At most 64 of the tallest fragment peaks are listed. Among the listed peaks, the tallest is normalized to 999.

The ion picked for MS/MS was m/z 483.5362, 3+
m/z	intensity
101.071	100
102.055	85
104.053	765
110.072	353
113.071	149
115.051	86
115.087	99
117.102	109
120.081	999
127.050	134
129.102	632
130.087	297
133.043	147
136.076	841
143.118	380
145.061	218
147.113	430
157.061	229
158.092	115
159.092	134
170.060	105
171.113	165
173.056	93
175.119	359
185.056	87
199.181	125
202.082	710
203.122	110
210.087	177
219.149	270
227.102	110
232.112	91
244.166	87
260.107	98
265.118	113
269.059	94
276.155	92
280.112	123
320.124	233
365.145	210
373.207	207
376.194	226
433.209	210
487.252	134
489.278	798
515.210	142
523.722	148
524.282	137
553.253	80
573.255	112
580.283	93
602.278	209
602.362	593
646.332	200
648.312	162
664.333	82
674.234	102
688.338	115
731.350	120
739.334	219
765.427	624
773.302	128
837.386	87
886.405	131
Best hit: DGMVC[Carbamidomethyl]FHDNPEK
Posterior probability: 99%
Other possibilities: -
Chemical formula: C60H89N17O21S2
Precursor mass error: +0.5 ppm
Intensity explained: 37%
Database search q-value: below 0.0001
Peak annotations:
  102.055 imm(E)
  104.053 imm(M)
  110.072 imm(H)
  120.081 imm(F)
  129.102 y1-18
  130.087 y1-17
  133.043 imm(C(cam))
  145.061 a2
  147.113 y1
  173.056 b2
  276.155 y2
  373.207 y3
  487.252 y4
  515.210 y8-17^2+
  523.722 y8^2+
  573.255 y9^2+
  602.278 y5
  739.334 y6
  886.405 y7
Probable co-eluting peptide: SNYLLNSR (2+, m/z 483.75): y1 175.119, b2 202.082, b3 365.145, y3 376.194, y4 489.278, y5 602.362, y6 765.427

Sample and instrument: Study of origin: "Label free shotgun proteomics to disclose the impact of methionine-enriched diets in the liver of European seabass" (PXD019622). The sample analysed here came from Dicentrarchus labrax. The sample: material: liver; time: 85 days of feeding. Proteins were digested with trypsin. Measurements were performed with Q Exactive as the instrument.